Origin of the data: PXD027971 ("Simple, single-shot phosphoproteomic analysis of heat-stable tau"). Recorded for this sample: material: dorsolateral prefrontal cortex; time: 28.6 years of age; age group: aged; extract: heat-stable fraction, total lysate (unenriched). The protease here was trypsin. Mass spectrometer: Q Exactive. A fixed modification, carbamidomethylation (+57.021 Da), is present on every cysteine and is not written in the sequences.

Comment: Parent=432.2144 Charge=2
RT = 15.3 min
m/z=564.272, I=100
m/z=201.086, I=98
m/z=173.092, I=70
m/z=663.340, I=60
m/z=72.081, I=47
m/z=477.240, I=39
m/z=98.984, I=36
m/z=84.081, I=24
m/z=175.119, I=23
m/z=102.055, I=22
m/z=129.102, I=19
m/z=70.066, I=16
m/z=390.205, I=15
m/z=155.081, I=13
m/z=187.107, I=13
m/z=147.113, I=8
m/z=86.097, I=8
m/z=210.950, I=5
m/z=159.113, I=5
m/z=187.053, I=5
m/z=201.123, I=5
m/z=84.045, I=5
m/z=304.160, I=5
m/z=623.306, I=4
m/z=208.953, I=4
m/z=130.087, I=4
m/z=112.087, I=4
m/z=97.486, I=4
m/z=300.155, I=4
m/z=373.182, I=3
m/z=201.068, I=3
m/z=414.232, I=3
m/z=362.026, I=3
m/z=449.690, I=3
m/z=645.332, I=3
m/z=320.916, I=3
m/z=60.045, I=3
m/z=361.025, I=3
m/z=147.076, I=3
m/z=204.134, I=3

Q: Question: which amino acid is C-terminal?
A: R (arginine).

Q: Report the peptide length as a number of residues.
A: Peptide length = 9 residues.

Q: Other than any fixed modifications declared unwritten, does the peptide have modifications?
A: No.

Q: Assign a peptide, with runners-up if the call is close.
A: AEVSSGSAR
Certainty: 99%

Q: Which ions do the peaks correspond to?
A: 175.12 is y1; 390.21 is y4; 477.24 is y5; 564.27 is y6; 663.34 is y7; 201.09 is b2; 300.16 is b3; 373.18 is y4-NH3; 645.33 is y7-H2O; 173.09 is a2; 159.11 is internal VS-CO; 187.11 is internal VS; 60.05 is immonium S; 72.08 is immonium V; 84.05 is immonium E-H2O; 102.06 is immonium E; 112.09 is immonium R-NH3

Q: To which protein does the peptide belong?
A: Adenylate kinase 1 (AK1, A0A5F8A3Q5, Macaca mulatta), residues 132 to 140.

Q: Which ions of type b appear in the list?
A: b2 and b3.

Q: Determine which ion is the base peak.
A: The ion observed at m/z 564.272 is y6. It represents the last 6 residues (SSGSAR), charge 1+.

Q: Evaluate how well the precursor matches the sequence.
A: Using the theoretical m/z of 432.2145, one obtains an error of -0.2 ppm.